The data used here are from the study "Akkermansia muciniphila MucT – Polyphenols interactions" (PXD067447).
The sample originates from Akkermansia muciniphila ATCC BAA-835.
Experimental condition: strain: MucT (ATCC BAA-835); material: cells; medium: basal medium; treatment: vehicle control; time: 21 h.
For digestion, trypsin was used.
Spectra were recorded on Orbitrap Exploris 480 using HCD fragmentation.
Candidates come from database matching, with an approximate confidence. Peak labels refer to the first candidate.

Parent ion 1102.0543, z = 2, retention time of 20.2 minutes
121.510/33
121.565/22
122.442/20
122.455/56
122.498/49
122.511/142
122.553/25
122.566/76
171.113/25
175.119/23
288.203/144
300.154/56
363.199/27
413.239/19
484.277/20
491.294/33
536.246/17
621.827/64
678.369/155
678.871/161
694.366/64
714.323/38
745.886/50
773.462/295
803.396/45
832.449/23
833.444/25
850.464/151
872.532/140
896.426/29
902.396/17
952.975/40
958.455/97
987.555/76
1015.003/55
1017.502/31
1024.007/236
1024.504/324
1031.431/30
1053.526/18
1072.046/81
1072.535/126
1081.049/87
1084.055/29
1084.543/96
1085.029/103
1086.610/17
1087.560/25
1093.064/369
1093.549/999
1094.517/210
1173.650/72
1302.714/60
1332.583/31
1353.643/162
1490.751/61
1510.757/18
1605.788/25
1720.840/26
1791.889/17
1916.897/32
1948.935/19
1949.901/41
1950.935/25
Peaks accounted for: [(1093.549, "y(9)"), (1353.643, "b(11)"), (850.464, "y(7)"), (288.203, "y(2)"), (958.455, "b(16) 2+"), (694.366, "y(6)"), (1015.003, "b(17) 2+"), (833.444, "y(7)-NH3"), (175.119, "y(1)"), (832.449, "y(7)-H2O"), (536.246, "b(4)")]
Possible peptides:
- SYREQISFVQDRPGHDLR: probable, 90%
Modifications: none
Theoretical neutral mass: 2202.0930 Da
Mass error: +0.5 ppm
Share of listed intensity explained: 31%
Cleavages seen: 6 of 17
From protein: dTDP-glucose 4,6-dehydratase (Amuc_0209, B2UMA4)
Protein's organism: Akkermansia muciniphila